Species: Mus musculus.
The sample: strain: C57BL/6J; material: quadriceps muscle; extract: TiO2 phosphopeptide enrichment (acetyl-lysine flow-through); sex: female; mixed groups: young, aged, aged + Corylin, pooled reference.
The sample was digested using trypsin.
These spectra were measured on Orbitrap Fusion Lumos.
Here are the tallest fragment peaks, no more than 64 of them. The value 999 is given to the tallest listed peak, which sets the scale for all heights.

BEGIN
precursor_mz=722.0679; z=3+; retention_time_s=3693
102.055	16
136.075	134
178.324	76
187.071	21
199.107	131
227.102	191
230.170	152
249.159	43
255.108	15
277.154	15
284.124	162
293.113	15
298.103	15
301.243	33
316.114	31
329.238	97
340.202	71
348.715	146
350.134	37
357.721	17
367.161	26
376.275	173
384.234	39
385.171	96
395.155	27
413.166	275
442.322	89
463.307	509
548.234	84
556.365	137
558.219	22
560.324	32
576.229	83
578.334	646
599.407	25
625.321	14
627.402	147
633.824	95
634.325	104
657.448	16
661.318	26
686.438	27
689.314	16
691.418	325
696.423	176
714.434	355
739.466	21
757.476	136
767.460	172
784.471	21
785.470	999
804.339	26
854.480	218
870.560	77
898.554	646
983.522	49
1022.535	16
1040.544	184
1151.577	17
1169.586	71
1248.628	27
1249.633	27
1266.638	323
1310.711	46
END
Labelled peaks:
- 102.055: immonium E
- 136.075: immonium Y
- 187.071: EG internal
- 199.107: PE-CO internal
- 227.102: PE internal
- 230.170: intact tag
- 249.159: YI-CO internal
- 277.154: YI internal
- 284.124: PEG internal
- 293.113: Q[Deamidated]Y internal
- 298.103: EGQ[Deamidated]-H2O internal
- 301.243: a1
- 316.114: EGQ[Deamidated] internal
- 329.238: b1
- 350.134: GQ[Deamidated]Y internal
- 376.275: y1
- 413.166: PEGQ[Deamidated] internal
- 442.322: b2
- 463.307: y2
- 556.365: b3
- 560.324: y3-H2O
- 576.229: PEGQ[Deamidated]Y internal
- 578.334: y3
- 599.407: a4
- 627.402: b4
- 633.824: y9++
- 634.325: y9++ M+1
- 686.438: a5
- 689.314: PEGQ[Deamidated]YI internal
- 691.418: y4
- 696.423: b5-H2O
- 714.434: b5
- 757.476: a6
- 767.460: b6-H2O
- 785.470: b6
- 854.480: y5
- 870.560: a7
- 898.554: b7
- 983.522: y6
- 1022.535: y7-H2O
- 1040.544: y7
- 1151.577: y8-H2O
- 1169.586: y8
- 1248.628: y9-H2O
- 1249.633: y9-H2O M+1
- 1266.638: y9
- 1310.711: b11
Candidates:
1. [TMT6plex]-VLNASAIPEGQ[Deamidated]YIDSK[TMT6plex]	very high
PTMs: a TMT 6/10/11-plex tag on the N-terminus, deamidation on Q11 and a TMT 6/10/11-plex tag on K16
Protein's organism: Mus musculus
Precursor neutral mass: 2163.182 Da